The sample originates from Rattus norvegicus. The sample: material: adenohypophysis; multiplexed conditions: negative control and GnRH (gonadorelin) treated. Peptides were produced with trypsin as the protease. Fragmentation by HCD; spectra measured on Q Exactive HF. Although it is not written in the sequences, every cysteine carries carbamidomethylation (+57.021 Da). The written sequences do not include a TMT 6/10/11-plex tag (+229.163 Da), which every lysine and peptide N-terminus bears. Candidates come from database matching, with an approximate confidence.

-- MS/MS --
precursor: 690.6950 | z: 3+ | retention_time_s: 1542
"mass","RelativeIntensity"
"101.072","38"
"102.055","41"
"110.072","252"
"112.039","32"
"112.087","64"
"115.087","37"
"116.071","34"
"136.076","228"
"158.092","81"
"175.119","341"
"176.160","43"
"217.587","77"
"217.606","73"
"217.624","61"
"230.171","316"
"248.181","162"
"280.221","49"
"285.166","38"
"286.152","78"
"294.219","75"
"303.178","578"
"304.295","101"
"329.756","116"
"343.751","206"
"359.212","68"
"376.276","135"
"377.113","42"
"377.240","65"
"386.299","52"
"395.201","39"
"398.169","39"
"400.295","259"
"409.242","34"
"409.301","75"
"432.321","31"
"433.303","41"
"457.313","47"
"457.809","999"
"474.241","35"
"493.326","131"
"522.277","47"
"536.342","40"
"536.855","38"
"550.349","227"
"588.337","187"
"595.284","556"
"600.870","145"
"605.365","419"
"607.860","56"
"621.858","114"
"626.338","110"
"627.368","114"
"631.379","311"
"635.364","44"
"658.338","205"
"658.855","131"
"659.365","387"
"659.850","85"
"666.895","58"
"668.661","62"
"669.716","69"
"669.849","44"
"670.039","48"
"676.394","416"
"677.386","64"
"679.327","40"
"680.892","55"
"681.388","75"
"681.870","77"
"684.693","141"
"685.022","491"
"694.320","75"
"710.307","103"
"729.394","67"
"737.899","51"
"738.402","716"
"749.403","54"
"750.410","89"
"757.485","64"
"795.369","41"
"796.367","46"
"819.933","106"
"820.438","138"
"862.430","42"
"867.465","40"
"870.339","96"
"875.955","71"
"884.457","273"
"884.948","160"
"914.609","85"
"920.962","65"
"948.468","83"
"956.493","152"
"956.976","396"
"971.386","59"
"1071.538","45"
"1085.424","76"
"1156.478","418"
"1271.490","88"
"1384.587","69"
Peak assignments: {"y1": 175.119, "y2": 303.178, "y4": 595.284, "y5": 710.307, "y6": 870.339, "y7": 971.386, "y8": 1085.424, "y9": 1156.478, "y10": 1271.490, "y11": 1384.587, "b1^2+": 294.219, "b2^2+": 343.751, "b3^2+": 400.295, "b4": 914.609, "b4^2+": 457.809, "b5^2+": 493.326, "b6^2+": 550.349, "b7^2+": 600.870, "b8^2+": 680.892, "b9^2+": 738.402, "b10^2+": 819.933, "b11^2+": 884.457, "b12^2+": 948.468, "y1-NH3": 158.092, "y2-H2O": 285.166, "y2-NH3": 286.152, "b9-H2O^2+": 729.394, "b11-NH3^2+": 875.955, "precursor-H2O^3+": 684.693, "precursor-NH3^3+": 685.022, "internal TCD": 377.113, "imm. Q": 101.072, "imm. E": 102.055, "imm. R-NH3": 112.087, "imm. Y": 136.076, "whole tag": 230.171, "b8^2+ iso1": 681.388, "b10^2+ iso1": 820.438}
Call: KVLDANTCDYEQR 0.99
Elemental formula: C82[13C]8H146N22[15N]2O29S
Matched intensity: 55%
Bonds covered: 12 of 12
Measured neutral mass: 2069.063 Da